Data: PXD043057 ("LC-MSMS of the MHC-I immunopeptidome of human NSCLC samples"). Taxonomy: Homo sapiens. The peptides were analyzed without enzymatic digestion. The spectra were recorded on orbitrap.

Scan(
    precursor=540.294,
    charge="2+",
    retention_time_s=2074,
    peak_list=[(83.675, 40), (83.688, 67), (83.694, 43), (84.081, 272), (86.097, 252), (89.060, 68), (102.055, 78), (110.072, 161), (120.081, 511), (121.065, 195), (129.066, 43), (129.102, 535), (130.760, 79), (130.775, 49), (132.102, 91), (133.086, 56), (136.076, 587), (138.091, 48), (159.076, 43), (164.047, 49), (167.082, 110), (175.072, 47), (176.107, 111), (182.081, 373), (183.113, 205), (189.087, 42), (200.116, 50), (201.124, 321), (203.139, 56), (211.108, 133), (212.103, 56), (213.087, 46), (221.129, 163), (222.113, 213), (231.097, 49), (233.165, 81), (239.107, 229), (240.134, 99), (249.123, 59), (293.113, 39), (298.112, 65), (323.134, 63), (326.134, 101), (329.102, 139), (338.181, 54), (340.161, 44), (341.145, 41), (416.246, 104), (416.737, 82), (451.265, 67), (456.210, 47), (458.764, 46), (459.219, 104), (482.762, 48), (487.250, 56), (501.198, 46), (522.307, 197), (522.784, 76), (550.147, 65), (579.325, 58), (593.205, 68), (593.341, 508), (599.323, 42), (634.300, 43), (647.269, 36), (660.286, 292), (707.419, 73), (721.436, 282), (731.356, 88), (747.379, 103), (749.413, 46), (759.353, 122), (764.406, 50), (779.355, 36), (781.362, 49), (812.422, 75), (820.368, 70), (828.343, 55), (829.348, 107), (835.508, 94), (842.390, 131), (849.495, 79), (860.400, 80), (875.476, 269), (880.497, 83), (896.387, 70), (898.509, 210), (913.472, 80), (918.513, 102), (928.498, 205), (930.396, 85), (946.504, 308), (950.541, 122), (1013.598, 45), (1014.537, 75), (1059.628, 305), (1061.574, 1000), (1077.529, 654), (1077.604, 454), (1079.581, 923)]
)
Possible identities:
#1 ETQKAALRY | very high, 99%
Modifications: none
Theoretical neutral mass: 1078.5771 Da
Share of listed intensity explained: 30%
Bonds covered: 8 of 8
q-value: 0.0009
Species: Homo sapiens
Precursor neutral mass: 1078.573 Da
Order not shown by the fragments: none
Assignments:
| m/z | ion |
|---|---|
| 182.081 | y1 |
| 338.181 | y2 |
| 451.265 | y3 |
| 522.307 | y4 |
| 593.341 | y5 |
| 721.436 | y6 |
| 849.495 | y7 |
| 950.541 | y8 |
| 231.097 | b2 |
| 487.250 | b4 |
| 898.509 | b8 |
| 416.737 | y7-NH3++ |
| 213.087 | b2-H2O |
| 341.145 | b3-H2O |
| 880.497 | b8-H2O |
| 102.055 | a1 |
| 1079.581 | p |
| 84.081 | Imm-K-NH3 |
| 86.097 | Imm-L/I |
| 136.076 | Imm-Y |